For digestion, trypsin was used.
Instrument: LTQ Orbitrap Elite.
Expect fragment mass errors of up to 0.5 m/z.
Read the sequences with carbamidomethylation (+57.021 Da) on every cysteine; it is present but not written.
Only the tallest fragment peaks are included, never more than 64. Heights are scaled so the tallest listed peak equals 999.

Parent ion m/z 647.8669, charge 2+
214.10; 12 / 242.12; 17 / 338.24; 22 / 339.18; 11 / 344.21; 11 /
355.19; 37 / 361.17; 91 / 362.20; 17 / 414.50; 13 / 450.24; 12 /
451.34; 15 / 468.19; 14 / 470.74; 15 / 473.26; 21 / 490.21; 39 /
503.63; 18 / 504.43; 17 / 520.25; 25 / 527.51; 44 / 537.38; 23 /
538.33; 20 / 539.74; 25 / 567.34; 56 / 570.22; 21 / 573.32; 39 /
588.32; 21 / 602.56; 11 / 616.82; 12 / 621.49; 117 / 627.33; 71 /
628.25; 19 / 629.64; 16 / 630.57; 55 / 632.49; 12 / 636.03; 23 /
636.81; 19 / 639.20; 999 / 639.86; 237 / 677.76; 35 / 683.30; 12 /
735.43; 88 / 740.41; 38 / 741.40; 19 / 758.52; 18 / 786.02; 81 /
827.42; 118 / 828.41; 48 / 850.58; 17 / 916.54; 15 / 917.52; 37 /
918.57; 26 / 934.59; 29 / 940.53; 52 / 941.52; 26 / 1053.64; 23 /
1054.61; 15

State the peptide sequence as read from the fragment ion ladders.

Precursor m/z 647.8669, charge 2+, neutral mass 1293.719 Da.

Here is the y series, read from the C-terminus and starting from water plus a proton (19.018):
y2 361.17: +342.15 = a gap that fits R + W (order open)
y3 490.21: +129.04 = E
y4 627.33: +137.12 = H
y5 740.41: +113.08 = L/I
y6 827.42: +87.01 = S
y7 940.53: +113.11 = L/I
y8 1053.64: +113.11 = L/I
From the final y ion to the whole peptide (MH+): 241.09 = a gap that fits K/Q + L/I (order open)

b series, N-terminal residue first, counted from a proton (1.007):
b? 355.19: +354.18 = an unread stretch
b? 934.59: +579.40 = an unread stretch
Final b -> MH+ less water: 342.13 = a gap that fits R + W (order open)

These singly charged ions give only part of the sequence: [gap 241.09]LLSLHE[gap 342.15]. Each L may be isoleucine.

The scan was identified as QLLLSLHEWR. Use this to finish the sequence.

QL weighs 241.143, for the gap of 241.09.
WR weighs 342.180, for the gap of 342.15.
Whole peptide: calculated 1293.719 Da, measured 1293.719.

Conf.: very high
Assignments: b3-NH3 338.24; b3 355.19; y2 361.17; y2 M+1 362.20; y3-NH3 473.26; y3 490.21; b5-H2O 537.38; y4 627.33; y4 M+1 628.25; precursor-H2O 2+ 639.20; y5 740.41; y5 M+1 741.40; y6 827.42; y6 M+1 828.41; b8-NH3 917.52; b8-NH3 M+1 918.57; b8 934.59; y7 940.53; y7 M+1 941.52; y8 1053.64; y8 M+1 1054.61